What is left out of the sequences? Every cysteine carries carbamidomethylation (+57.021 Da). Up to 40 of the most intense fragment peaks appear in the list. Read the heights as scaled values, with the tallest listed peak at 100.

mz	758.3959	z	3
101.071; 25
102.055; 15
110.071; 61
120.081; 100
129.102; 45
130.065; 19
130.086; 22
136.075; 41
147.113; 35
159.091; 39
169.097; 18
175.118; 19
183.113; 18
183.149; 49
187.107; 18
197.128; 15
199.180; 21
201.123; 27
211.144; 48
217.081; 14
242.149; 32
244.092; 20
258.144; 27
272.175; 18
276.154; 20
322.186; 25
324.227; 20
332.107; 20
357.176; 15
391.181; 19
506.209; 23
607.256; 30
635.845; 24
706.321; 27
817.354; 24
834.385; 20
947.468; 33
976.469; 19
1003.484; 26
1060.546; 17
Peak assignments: y1 147.113, y2 276.154, y3 391.181, y4 506.209, y5 607.256, y6 706.321, y7 834.385, y8 947.468, y9 1060.546, y11++ 635.845, b8 1003.484, y1-H2O 129.102, y1-NH3 130.086, y2-H2O 258.144, y7-NH3 817.354, a2 272.175, internal-VT-H2O 183.113, internal-PL-CO 183.149, internal-VP 197.128, internal-VT 201.123, internal-PL 211.144, internal-TD 217.081, internal-LQ 242.149, internal-QD 244.092, internal-PLI 324.227, internal-TDD 332.107, internal-LQD 357.176, imm. Q 101.071, imm. E 102.055, imm. F 120.081, imm. W 159.091
Top candidate: WLQDVFDVPLIIQVTDDEK - 99%
PTMs: none
Formula: C105H161N23O33
Error: +1.4 ppm
Explained intensity: 78%
Precursor neutral mass: 2272.166 Da

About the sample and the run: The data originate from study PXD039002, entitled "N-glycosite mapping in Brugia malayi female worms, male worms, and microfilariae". Organism: Brugia malayi. Experimental condition: material: microfilariae; time: microfilariae; treatment: PNGase F deglycosylation in 18O water; extract: total tryptic peptides (no enrichment). Proteins were subjected to digestion with trypsin. Instrument: Q Exactive, HCD.